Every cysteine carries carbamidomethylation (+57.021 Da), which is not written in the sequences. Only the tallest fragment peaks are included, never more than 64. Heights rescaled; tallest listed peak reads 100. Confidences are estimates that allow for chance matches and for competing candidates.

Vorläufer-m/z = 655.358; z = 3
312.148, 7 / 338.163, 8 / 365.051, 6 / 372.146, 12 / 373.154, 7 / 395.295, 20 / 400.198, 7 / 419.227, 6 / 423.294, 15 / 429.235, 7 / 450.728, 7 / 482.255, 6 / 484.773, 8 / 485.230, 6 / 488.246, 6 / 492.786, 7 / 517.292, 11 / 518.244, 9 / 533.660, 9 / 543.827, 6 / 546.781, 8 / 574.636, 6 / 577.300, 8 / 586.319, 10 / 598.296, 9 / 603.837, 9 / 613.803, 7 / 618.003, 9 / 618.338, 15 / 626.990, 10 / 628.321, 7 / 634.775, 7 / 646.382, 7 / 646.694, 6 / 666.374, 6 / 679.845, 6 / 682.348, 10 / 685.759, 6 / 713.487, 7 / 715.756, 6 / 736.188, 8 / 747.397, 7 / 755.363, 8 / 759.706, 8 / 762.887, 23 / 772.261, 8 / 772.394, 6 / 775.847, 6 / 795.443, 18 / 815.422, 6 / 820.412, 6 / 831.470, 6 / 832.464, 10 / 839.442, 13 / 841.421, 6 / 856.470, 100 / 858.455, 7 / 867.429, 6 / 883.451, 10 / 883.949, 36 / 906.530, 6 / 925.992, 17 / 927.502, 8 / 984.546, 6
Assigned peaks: 423.294 [b4-H2O], 492.786 [y8 2+], 517.292 [y4], 628.321 [y5-H2O], 666.374 [b6], 839.442 [y7-NH3], 856.470 [y7], 925.992 [y15 2+]
Best hit: LITIN[-17.0265]QQWKPIEELQK
Confidence: 0.15
Alternatives: LITINQQ[-17.0265]WKPIEELQK [0.10]; LITINQ[-17.0265]QWKPIEELQK [0.10]
The doubt is over which residue is modified.
Observed mass: 1963.052 Da

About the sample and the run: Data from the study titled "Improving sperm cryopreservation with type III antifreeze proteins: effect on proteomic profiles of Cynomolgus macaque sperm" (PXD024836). Sample details: organism: Macaca fascicularis; material: sperm. The peptides come from proteins digested with trypsin. These spectra were measured on timsTOF Pro.